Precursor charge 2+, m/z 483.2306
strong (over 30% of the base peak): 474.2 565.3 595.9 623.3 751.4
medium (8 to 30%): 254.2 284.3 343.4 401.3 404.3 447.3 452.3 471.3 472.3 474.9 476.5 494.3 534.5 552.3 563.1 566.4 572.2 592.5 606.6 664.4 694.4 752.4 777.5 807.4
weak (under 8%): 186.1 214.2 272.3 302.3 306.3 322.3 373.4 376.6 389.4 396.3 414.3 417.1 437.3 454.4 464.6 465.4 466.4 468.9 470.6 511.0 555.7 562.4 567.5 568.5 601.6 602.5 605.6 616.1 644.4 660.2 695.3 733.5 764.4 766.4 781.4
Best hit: GTLAADMMR
How sure: 99%
PTMs: none
Elemental formula: C38H68N12O13S2
Share of listed intensity explained: 35%
Bond coverage: 6 of 8
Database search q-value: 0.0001
Observed mass: 964.447 Da
Residues whose order the peaks leave open: G1-T2, M8-R9
Fragment assignments: y2 at 306.3, y3 at 437.3, y4 at 552.3, y5 at 623.3, y6 at 694.4, y7 at 807.4, y7++ at 404.3, b3 at 272.3, b4 at 343.4, b5 at 414.3, b3-H2O at 254.2, b5-H2O at 396.3, precursor-H2O++ at 474.2, y6 iso1 at 695.3

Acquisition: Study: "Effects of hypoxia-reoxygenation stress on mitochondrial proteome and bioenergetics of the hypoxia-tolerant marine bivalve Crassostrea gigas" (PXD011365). The sample was obtained from Magallana gigas. Sample details: material: gill mitochondria; extract: phosphoprotein-enriched mitochondrial proteins. The protease used was trypsin. Fragment m/z values are accurate only to about 0.5.